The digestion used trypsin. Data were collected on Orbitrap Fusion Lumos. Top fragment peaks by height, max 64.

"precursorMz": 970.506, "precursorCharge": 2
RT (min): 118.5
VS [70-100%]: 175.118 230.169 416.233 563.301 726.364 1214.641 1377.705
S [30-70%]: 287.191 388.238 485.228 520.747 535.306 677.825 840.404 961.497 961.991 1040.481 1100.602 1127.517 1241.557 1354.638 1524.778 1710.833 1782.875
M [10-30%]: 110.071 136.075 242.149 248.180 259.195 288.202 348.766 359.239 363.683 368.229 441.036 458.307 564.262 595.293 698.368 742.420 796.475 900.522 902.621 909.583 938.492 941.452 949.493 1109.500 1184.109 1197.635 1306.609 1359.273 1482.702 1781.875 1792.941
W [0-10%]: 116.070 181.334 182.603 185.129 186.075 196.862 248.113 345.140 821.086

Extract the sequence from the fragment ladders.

A precursor at m/z 970.506 with charge 2+ means a neutral mass of 1938.997 Da.

y ladder (C-terminus first), start = water + proton (19.018):
y1 175.118: +156.100 = R
y2 288.202: +113.084 = L/I
y3 359.239: +71.037 = A
y4 458.307: +99.068 = V
y? 900.522: +442.215 = a stretch of undetermined residues
y? 1100.602: +200.080 = a gap that fits A + E (order open)
y? 1214.641: +114.039 = N
y? 1377.705: +163.064 = Y
y? 1524.778: +147.073 = F
From: last y ion; to: whole peptide (MH+); difference: 415.23 = a gap that fits W, or A + D, or E + G, after taking off the terminal +229.16 (order open)

Starting from a proton (1.007), the b series reads from the N-terminus:
b1 287.191: +286.184 = G with the terminal +229.16
b2 416.233: +129.042 = E
b3 563.301: +147.068 = F
b4 726.364: +163.063 = Y
b5 840.404: +114.040 = N
b7 1040.481: +200.077 = a gap that fits A + E (order open)
b8 1127.517: +87.036 = S
b9 1241.557: +114.040 = N
b10 1354.638: +113.081 = L/I
b11 1482.702: +128.064 = Q

These singly charged ions give only part of the sequence: (tmt)-GEFYN[gap 200.077]SNLQVALR. L is written for L/I.

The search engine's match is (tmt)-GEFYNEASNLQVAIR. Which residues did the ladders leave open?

200.077: EA, 200.080 by calculation
The whole peptide comes to 1939.000 Da, against 1938.997 measured.

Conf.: 99%
Interpreted peaks: 136.075 is immonium Y | 175.118 is y1 | 185.129 is AI internal | 230.169 is cleaved tag | 242.149 is LQ internal | 259.195 is a1 | 287.191 is b1 | 288.202 is y2 | 359.239 is y3 | 388.238 is a2 | 416.233 is b2 | 458.307 is y4 | 535.306 is a3 | 563.301 is b3 | 698.368 is a4 | 726.364 is b4 | 840.404 is b5 | 900.522 is y8 | 961.497 is precursor-18^2 | 961.991 is precursor-17^2 | 1040.481 is b7 | 1100.602 is y10 | 1109.500 is b8-18 | 1127.517 is b8 | 1214.641 is y11 | 1241.557 is b9 | 1354.638 is b10 | 1377.705 is y12 | 1482.702 is b11 | 1524.778 is y13